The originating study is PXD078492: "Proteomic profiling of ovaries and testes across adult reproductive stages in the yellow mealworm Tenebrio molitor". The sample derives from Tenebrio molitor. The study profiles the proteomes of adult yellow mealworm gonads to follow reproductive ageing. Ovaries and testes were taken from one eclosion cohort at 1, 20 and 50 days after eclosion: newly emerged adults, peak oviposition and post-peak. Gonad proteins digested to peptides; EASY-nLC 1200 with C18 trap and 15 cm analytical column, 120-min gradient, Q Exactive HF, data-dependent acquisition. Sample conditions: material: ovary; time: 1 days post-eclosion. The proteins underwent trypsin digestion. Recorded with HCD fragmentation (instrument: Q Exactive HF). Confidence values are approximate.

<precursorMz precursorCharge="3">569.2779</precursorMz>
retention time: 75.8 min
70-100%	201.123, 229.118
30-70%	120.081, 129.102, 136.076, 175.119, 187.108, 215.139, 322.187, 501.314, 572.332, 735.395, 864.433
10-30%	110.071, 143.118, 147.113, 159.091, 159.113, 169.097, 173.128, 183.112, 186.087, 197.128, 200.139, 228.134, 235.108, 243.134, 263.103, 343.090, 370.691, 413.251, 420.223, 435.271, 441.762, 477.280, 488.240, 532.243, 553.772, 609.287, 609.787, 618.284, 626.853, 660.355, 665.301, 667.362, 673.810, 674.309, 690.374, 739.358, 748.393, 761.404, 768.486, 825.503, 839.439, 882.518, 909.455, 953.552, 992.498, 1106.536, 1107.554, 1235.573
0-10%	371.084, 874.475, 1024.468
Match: VELEENQEYHLFR (confidence 99%)
Molecular formula: C76H112N20O25
Monoisotopic mass: 1704.8107 Da
Explained intensity: 52%
Cleavages seen: 10 of 12
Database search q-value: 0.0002
Protein: 10 kDa heat shock protein, mitochondrial (GEV33_006505, A0A8J6HKD6)
Position in protein: 80-92
Precursor neutral mass: 1704.812 Da
Residues the ladder does not order: V1-E2, L3-E4
Annotated peaks: 110.071 = imm. H, 120.081 = imm. F, 136.076 = imm. Y, 175.119 = y(1), 201.123 = a(2), 215.139 = internal EL-CO, 229.118 = b(2), 243.134 = internal EL, 322.187 = y(2), 435.271 = y(3), 488.240 = y(7)-NH3^2, 553.772 = y(8)^2, 572.332 = y(4), 609.287 = y(9)-H2O^2, 609.787 = y(9)-H2O^2+i, 673.810 = y(10)-H2O^2, 674.309 = y(10)-H2O^2+i, 735.395 = y(5), 739.358 = y(11)^2, 864.433 = y(6), 992.498 = y(7), 1106.536 = y(8), 1235.573 = y(9)